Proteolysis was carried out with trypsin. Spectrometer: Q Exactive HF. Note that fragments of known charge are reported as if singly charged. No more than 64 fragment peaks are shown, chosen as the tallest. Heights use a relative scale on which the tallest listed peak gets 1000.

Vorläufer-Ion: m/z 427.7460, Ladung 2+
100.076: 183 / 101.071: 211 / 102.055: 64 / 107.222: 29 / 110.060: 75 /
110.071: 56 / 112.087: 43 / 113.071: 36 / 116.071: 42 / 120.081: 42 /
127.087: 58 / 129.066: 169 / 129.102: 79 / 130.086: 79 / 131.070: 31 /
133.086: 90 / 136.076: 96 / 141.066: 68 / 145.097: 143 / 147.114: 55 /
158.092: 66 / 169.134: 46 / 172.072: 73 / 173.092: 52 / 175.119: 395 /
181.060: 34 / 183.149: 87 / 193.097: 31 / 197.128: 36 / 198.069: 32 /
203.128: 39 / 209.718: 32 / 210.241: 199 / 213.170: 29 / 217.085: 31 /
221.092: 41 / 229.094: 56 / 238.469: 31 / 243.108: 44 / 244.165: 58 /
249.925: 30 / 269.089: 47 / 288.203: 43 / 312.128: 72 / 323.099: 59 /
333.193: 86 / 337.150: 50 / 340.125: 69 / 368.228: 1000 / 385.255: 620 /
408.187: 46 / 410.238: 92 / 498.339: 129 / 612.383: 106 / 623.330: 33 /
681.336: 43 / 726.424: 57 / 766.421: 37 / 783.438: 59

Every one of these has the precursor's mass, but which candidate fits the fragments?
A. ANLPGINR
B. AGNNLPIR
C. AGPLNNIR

Answer: B
Matched b and y ions stand at 2 for A, 8 for B and 5 for C.

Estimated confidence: near certain
Labelled peaks: 101.071 a_2, 112.087 imm. R-NH3, 129.066 b_2, 158.092 y_1-NH3, 172.072 internal GN, 175.119 y_1, 229.094 internal NN, 243.108 b_3, 288.203 y_2, 340.125 b_4-NH3, 368.228 y_3-NH3, 385.255 y_3, 498.339 y_4, 612.383 y_5, 726.424 y_6, 766.421 y_7-NH3